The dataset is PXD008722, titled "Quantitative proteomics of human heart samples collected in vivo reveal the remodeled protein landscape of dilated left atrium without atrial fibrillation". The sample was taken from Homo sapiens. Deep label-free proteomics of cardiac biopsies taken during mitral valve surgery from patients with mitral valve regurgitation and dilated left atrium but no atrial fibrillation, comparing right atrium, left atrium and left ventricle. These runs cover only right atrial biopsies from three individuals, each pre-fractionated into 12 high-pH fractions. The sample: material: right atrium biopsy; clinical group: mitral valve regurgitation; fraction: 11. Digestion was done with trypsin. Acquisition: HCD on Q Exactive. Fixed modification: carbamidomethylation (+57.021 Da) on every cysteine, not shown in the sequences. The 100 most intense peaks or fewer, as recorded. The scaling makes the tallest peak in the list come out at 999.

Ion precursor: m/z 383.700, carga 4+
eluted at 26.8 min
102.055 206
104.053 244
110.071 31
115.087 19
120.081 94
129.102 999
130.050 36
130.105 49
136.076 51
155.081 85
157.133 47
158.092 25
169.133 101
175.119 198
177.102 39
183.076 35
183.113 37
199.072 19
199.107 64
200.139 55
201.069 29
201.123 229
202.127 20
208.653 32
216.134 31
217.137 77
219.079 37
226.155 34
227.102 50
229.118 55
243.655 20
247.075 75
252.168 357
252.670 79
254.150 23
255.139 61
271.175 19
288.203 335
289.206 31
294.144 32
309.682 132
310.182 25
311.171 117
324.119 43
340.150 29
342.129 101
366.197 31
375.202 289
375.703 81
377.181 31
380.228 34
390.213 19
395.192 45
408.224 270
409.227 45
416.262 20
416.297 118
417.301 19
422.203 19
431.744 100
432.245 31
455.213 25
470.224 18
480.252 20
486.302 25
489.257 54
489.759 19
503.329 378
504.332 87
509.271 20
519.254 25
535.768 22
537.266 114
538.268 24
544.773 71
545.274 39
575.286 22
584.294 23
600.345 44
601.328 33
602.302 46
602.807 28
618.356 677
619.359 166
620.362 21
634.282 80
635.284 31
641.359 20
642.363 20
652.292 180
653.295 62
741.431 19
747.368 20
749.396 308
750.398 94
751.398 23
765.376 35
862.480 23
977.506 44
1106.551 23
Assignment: EAKPEDLMDSKLR
Reliability: very high
Theoretical neutral mass: 1530.7712 Da; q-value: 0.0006; Taxon: Homo sapiens; Order taken from the database: E1-K3
Assignments: 175.119 -> y1 +R, 288.203 -> y2 +L, 416.297 -> y3 +K, 208.653 -> y3 2+, 503.329 -> y4 +S, 252.168 -> y4 2+, 618.356 -> y5 +D, 309.682 -> y5 2+, 749.396 -> y6 +M, 375.202 -> y6 2+, 862.480 -> y7 +L, 431.744 -> y7 2+, 977.506 -> y8 +D, 489.257 -> y8 2+, 1106.551 -> y9 +E, 602.302 -> y10 2+ +P, 158.092 -> y1-NH3, 271.175 -> y2-NH3, 200.139 -> y3-NH3 2+, 486.302 -> y4-NH3, 243.655 -> y4-NH3 2+, 600.345 -> y5-H2O, 601.328 -> y5-NH3, 366.197 -> y6-H2O 2+, 480.252 -> y8-H2O 2+, 544.773 -> y9-H2O 2+, 183.076 -> b2-H2O, 311.171 -> b3-H2O, 408.224 -> b4-H2O, 537.266 -> b5-H2O, 652.292 -> b6-H2O, 765.376 -> b7-H2O, 102.055 -> a1, 199.107 -> internal PE-CO, 201.123 -> internal DL-CO, 216.134 -> internal SK, 219.079 -> internal MD-CO, 226.155 -> internal KP, 227.102 -> internal PE, 229.118 -> internal DL, 247.075 -> internal MD, 324.119 -> internal PED-H2O, 342.129 -> internal PED, 455.213 -> internal PEDL, 470.224 -> internal KPED, 104.053 -> immonium M, 202.127 -> internal DL-CO isotope, 252.670 -> y4 2+ isotope, 289.206 -> y2 isotope, 310.182 -> y5 2+ isotope, 375.703 -> y6 2+ isotope, 409.227 -> b4-H2O isotope, 417.301 -> y3 isotope, 432.245 -> y7 2+ isotope, 489.759 -> y8 2+ isotope, 504.332 -> y4 isotope, 538.268 -> b5-H2O isotope, 545.274 -> y9-H2O 2+ isotope, 602.807 -> y10 2+ isotope, 619.359 -> y5 isotope, 620.362 -> y5 2nd isotope, 653.295 -> b6-H2O isotope, 750.398 -> y6 isotope, 751.398 -> y6 2nd isotope